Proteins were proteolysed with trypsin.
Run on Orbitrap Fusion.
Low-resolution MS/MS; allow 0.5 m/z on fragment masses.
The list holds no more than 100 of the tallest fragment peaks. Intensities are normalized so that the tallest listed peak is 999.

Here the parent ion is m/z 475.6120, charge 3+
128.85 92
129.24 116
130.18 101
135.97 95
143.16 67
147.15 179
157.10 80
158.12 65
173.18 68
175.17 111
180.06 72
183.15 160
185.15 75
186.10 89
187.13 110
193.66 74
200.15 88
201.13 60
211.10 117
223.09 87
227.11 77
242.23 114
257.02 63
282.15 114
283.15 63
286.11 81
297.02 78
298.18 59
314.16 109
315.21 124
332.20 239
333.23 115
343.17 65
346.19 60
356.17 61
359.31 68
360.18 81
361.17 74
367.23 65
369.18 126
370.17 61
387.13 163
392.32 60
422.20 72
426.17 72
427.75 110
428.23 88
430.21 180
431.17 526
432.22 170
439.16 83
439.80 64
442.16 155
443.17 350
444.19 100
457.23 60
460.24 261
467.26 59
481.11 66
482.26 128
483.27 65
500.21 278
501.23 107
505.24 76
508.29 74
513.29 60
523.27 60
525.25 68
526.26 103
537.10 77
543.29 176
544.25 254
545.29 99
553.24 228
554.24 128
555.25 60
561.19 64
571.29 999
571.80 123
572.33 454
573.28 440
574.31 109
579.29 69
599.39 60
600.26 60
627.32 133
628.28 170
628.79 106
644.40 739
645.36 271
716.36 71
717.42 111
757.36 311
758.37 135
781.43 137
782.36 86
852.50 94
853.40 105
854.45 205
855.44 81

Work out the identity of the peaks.
147.15 y1, 332.20 y3, 460.24 y4, 573.28 y5, 644.40 y6, 757.36 y7, 854.45 y8, 427.75 y8++, 186.10 b2, 387.13 b4, 500.21 b5, 571.29 b6, 286.11 b6++, 781.43 b8, 852.50 b9, 314.16 y3-H2O, 443.17 y4-NH3, 627.32 y6-NH3, 282.15 b3-H2O, 369.18 b4-H2O, 482.26 b5-H2O, 553.24 b6-H2O, 543.29 a6, 444.19 y4-NH3 isotope, 501.23 b5 isotope, 574.31 y5 isotope, 645.36 y6 isotope, 758.37 y7 isotope, 782.36 b8 isotope, 855.44 y8 isotope

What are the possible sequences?
KGNSLAPLAIQGQK
Probability correct: 99%

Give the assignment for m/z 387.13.
Assignment for m/z 387.13: b4, i.e. the first 4 residues (KGNS), charge 1+.